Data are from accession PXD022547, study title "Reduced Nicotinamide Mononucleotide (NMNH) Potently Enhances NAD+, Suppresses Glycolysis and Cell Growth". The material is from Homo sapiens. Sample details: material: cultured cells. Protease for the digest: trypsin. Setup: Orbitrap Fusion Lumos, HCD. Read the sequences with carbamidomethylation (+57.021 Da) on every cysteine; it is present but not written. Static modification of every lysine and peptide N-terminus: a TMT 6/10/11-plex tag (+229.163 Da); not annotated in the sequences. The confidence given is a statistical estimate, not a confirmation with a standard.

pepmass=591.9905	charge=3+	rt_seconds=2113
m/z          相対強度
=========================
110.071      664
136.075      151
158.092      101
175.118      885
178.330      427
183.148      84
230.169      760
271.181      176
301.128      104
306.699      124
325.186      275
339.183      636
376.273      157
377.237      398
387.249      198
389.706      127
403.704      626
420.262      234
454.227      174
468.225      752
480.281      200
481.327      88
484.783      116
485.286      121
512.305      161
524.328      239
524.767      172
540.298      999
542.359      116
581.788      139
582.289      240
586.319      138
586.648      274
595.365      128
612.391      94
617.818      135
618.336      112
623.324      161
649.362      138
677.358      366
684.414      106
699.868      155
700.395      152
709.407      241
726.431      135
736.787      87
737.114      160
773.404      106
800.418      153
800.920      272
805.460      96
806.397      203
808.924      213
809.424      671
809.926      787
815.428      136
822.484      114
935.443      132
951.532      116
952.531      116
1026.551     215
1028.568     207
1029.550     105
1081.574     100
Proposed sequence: FYHEELNAPIRR
ID confidence: 0.99
Modified residues: only the fixed ones; Molecular formula: C78[13C]4H125N22[15N]O21; Calculated mass: 1772.9525 Da; Precursor error: -1.6 ppm; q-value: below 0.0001; Taxon: Homo sapiens; Order taken from the database: P9-R11
Ion assignments: 110.07 Imm-H, 136.08 Imm-Y, 158.09 y1-NH3, 175.12 y1, 230.17 whole tag, 271.18 y4^2, 301.13 internal YH, 306.70 y5^2, 339.18 b3^2, 377.24 b1, 403.70 b4^2, 420.26 y7^2, 468.23 b5^2, 484.78 y8^2, 485.29 y8^2 isotope, 512.31 a2, 524.33 y4-NH3, 524.77 b6^2, 540.30 b2, 581.79 b7^2, 586.32 parent-NH3^3, 595.37 y5-NH3, 612.39 y5, 649.36 a3, 677.36 b3, 709.41 y6-NH3, 726.43 y6, 800.42 b11^2, 800.92 b11^2 isotope, 806.40 b4, 822.48 y7-NH3, 935.44 b5, 951.53 y8-NH3, 952.53 y8-NH3 isotope